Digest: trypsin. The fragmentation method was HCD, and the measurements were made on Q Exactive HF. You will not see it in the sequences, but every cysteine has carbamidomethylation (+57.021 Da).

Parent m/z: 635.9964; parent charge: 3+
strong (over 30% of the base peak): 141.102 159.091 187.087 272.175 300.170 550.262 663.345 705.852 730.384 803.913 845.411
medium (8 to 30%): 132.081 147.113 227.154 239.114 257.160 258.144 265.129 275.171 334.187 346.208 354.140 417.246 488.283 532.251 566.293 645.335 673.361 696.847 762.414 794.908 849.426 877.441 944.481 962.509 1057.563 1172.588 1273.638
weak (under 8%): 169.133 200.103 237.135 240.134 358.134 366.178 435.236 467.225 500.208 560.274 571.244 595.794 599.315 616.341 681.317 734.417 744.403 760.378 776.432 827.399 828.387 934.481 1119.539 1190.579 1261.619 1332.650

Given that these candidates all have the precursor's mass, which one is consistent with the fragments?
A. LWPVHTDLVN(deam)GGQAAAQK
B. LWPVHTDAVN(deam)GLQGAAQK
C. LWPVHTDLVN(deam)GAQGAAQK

A
Matched b and y ion counts: 18 for A, 11 for B and 16 for C.

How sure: 0.99
Peaks accounted for: 147.113 [y1], 159.091 [imm W], 200.103 [int(QA)], 237.135 [int(VH)], 239.114 [int(HT)], 257.160 [y2-H2O], 258.144 [y2-NH3], 272.175 [a2], 275.171 [y2], 300.170 [b2], 334.187 [int(PVH)], 346.208 [y3], 354.140 [int(HTD)], 358.134 [int(N(deam)GGQ)], 417.246 [y4], 435.236 [int(PVHT)], 467.225 [int(HTDL)], 488.283 [y5], 550.262 [int(PVHTD)], 599.315 [y6-NH3], 616.341 [y6], 663.345 [int(PVHTDL)], 673.361 [y7], 696.847 [y14-H2O^2], 705.852 [y14^2], 730.384 [y8], 794.908 [y16-H2O^2], 803.913 [y16^2], 828.387 [y9-NH3], 845.411 [y9], 849.426 [b7], 944.481 [y10], 962.509 [b8], 1057.563 [y11], 1172.588 [y12], 1273.638 [y13]